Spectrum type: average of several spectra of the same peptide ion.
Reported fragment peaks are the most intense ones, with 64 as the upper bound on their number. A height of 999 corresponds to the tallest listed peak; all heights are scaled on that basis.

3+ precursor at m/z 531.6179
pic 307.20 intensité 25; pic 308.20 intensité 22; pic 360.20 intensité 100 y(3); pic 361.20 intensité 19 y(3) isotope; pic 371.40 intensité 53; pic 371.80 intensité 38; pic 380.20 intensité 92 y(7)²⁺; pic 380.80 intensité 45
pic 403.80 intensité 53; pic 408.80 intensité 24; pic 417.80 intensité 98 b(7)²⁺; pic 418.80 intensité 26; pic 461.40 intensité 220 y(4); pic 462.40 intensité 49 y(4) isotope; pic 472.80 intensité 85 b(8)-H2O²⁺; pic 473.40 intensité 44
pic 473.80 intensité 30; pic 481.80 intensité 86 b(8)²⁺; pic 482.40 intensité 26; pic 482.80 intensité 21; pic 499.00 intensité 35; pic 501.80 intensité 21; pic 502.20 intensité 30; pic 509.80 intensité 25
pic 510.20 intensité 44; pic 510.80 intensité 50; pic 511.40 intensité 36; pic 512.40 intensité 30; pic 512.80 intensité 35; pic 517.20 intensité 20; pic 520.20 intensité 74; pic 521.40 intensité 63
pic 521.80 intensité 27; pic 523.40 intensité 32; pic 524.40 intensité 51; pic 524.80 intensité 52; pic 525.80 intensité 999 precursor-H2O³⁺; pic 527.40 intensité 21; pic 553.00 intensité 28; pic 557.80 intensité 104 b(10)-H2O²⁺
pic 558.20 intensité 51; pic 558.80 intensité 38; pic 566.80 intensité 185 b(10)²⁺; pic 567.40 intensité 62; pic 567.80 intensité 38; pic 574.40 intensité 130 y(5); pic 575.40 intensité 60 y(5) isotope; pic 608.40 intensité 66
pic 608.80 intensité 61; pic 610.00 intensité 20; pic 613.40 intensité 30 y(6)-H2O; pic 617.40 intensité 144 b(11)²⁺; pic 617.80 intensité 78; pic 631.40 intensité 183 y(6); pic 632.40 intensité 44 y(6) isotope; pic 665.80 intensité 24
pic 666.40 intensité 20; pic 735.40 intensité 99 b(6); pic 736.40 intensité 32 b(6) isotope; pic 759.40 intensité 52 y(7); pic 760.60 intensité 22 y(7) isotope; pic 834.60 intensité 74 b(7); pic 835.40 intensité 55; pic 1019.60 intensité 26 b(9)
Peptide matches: {"KYNTDIVQGLTNAR": "high"}
Modifications: none
Calculated mass: 1591.8318 Da

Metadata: Derived from Danio rerio. Fragmentation | CID. Fragments were measured at unit resolution, so match them within 0.5 m/z.